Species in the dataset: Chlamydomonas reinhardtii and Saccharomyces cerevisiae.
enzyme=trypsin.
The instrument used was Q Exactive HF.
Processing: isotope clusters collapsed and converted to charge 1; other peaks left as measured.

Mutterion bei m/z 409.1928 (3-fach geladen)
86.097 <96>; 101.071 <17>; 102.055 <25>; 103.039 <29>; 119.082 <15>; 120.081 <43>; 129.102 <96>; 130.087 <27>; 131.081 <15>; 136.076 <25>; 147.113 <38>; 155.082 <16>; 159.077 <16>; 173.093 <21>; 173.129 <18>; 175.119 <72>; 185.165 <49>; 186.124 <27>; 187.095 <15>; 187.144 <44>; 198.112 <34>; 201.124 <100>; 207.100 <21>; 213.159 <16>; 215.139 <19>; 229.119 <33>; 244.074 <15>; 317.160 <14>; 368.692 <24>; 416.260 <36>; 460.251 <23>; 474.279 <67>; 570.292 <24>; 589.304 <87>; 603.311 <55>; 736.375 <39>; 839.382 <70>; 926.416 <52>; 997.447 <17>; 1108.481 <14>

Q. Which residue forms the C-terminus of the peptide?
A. Arginine (R)

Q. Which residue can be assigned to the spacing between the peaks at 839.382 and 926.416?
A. A residue mass of 87.032, that of serine (S), matches the observed gap of 87.034.

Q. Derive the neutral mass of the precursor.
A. Neutral mass: 1224.557 Da; formula: (m/z − 1.00728) × 3.

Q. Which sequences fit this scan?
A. VEASCFDGNKR
Reliability: 99%

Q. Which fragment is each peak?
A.
* 175.119 = y1
* 474.279 = y4
* 589.304 = y5
* 736.375 = y6
* 368.692 = y6^2+
* 839.382 = y7
* 926.416 = y8
* 997.447 = y9
* 229.119 = b2
* 1108.481 = y10-18
* 201.124 = a2
* 131.081 = int. AS-28
* 159.077 = int. AS
* 102.055 = Imm-E
* 120.081 = Imm-F

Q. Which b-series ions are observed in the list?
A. b2.